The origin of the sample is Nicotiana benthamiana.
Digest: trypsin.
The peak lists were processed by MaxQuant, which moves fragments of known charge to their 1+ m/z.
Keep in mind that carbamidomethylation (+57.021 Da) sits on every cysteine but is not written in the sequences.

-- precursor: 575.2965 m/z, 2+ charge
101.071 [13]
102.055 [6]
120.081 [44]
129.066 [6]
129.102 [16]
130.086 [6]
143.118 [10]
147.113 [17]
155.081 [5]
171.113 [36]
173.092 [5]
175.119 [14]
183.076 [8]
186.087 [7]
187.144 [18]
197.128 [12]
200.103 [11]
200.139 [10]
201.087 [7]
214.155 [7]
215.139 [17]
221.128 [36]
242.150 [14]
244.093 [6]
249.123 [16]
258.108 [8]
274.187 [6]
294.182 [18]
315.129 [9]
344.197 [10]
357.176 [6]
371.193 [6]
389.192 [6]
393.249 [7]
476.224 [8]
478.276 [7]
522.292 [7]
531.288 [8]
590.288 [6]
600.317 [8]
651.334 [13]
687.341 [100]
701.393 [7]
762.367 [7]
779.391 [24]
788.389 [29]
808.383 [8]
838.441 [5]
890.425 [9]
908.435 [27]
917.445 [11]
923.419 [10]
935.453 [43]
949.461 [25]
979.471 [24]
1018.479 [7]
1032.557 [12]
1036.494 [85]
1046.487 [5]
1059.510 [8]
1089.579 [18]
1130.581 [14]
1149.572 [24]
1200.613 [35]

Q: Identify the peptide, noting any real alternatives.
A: LGAEQEEVFK - probable

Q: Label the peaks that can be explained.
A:
147.113  y1
294.182  y2
393.249  y3
522.292  y4
651.334  y5
779.391  y6
908.435  y7
979.471  y8
1036.494  y9
171.113  b2
242.150  b3
371.193  b4
129.102  y1-H2O
130.086  y1-NH3
762.367  y6-NH3
890.425  y7-H2O
1018.479  y9-H2O
143.118  a2
214.155  a3
1149.572  precursor
258.108  GAE internal
101.071  imm. Q
102.055  imm. E
120.081  imm. F

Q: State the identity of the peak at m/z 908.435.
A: m/z 908.435 is due to y7, that is, the last 7 residues (EQEEVFK), charge 1+.